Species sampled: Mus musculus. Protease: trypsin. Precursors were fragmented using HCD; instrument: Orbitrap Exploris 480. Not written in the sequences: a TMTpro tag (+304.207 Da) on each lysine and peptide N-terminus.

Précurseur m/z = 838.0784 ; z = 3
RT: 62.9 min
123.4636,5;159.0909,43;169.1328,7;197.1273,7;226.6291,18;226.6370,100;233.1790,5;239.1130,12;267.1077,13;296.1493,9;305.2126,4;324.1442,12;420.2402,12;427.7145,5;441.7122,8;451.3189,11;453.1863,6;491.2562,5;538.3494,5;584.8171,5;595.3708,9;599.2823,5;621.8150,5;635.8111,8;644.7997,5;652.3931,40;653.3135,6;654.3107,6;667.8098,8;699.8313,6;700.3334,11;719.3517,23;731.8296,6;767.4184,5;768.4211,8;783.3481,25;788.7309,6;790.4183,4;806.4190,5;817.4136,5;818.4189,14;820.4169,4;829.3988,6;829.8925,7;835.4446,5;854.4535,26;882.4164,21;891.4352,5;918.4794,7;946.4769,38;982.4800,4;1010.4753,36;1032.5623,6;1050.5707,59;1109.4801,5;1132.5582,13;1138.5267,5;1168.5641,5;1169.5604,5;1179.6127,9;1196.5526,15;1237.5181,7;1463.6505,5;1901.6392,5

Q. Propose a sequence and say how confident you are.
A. DSM[Oxidation]EVQWHEPVSDGGSK
Confidence in the match: confident

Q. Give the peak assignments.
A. 159.09 -> imm(W), 169.13 -> int. PV-CO, 197.13 -> int. PV, 239.11 -> int. HE-CO, 267.11 -> int. HE, 296.15 -> int. WH-CO, 305.21 -> cleaved tag, 324.14 -> int. WH, 420.24 -> b1, 451.32 -> y1, 453.19 -> int. WHE, 538.35 -> y2, 595.37 -> y3, 652.39 -> y4, 654.31 -> b3, 719.35 -> b4-CH4SO, 731.83 -> b9 2+, 767.42 -> y5, 783.35 -> b4, 818.42 -> b5-CH4SO, 829.89 -> b11 2+, 854.45 -> y6, 882.42 -> b5, 946.48 -> b6-CH4SO, 982.48 -> a6, 1010.48 -> b6, 1032.56 -> y8-H2O, 1050.57 -> y8, 1132.56 -> b7-CH4SO, 1168.56 -> a7, 1169.56 -> a7 13C, 1179.61 -> y9, 1196.55 -> b7

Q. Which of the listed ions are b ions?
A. b1, b3, b4, b5, b6, b7, b9 and b11.

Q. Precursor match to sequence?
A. theoretical_mz=838.0805; error=-2.5 ppm.